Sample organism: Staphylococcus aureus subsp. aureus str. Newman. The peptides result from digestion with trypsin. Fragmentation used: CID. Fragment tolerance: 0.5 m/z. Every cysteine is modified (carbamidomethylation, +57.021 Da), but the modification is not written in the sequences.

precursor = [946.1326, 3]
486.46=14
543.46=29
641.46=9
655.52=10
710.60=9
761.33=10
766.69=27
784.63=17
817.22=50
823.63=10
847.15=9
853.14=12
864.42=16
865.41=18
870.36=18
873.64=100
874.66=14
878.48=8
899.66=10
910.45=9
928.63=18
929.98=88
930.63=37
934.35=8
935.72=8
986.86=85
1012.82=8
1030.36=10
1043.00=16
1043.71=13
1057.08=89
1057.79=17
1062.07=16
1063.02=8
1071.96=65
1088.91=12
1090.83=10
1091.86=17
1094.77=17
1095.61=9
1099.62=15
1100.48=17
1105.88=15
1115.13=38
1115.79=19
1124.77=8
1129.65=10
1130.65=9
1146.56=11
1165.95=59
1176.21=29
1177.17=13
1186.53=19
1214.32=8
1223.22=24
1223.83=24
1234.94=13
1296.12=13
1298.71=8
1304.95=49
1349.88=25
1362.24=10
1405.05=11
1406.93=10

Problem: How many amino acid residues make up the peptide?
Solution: Residues: 25.

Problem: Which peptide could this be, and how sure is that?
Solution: LDYDTSGLLLLTNDGEFTNLMTHPR (99%)

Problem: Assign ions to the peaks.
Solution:
  641.46 y5
  710.60 b13^2+
  766.69 y13^2+
  817.22 y14^2+
  865.41 b8
  870.36 y23^3+
  873.64 y15^2+
  929.98 y16^2+
  934.35 b17^2+
  986.86 y17^2+
  1043.00 y18^2+
  1071.96 y19^2+
  1099.62 y9-NH3
  1115.13 y20^2+
  1165.95 y21^2+
  1223.22 y22^2+
  1304.95 y23^2+
  1362.24 y24^2+